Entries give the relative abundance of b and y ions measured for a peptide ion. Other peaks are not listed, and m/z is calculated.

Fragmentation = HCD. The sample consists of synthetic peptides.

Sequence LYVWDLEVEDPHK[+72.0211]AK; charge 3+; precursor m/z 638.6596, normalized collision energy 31
147.113 375 y1
218.150 177 y2
277.155 999 b2
326.692 124 y5^2
376.223 146 b3
418.266 54 y3
555.325 74 y4
562.783 23 y9^2
619.325 190 y10^2
652.378 743 y5
676.838 41 y11^2
767.405 190 y6
769.878 59 y12^2
848.914 204 b13^2
896.447 378 y7
900.944 48 y14^2
995.516 357 y8
1124.558 208 y9
1237.642 19 y10
1352.669 82 y11

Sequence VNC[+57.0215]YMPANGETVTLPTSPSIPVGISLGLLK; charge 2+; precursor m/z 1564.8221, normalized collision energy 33
260.197 186 y2
374.149 274 b3
630.419 212 y6
996.645 999 y10
1578.947 561 y16

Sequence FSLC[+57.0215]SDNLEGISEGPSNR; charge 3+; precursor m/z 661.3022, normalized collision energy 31
175.119 599 y1
235.108 262 b2
237.127 206 y4^2
265.638 16 y5^2
289.162 66 y2
330.159 468 y6^2
348.192 41 b3
373.675 10 y7^2
430.217 51 y8^2
473.247 489 y4
508.222 118 b4
523.249 44 y10^2
530.268 893 y5
659.311 492 y6
710.281 39 b6
746.343 999 y7
824.324 115 b7
859.427 88 y8
874.399 7 y16^2
916.448 415 y9
917.915 21 y17^2
937.408 124 b8
1045.491 16 y10
1123.472 18 b10